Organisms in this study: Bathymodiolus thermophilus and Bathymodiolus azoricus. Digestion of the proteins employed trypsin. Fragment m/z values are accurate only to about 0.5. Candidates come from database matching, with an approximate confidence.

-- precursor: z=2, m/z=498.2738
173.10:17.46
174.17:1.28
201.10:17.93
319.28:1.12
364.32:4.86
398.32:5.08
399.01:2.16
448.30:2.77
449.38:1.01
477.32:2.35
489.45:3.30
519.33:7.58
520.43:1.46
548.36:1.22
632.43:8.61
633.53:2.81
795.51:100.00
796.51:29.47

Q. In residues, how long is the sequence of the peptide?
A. Residues: 9.

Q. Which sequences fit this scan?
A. TVYLADVSK
Confidence: 99%

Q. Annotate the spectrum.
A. 173.10 = a2; 201.10 = b2; 364.32 = b3; 398.32 = y7++; 448.30 = y4; 477.32 = b4; 489.45 = precursor-H2O++; 519.33 = y5; 548.36 = b5; 632.43 = y6; 633.53 = y6 isotope; 795.51 = y7; 796.51 = y7 isotope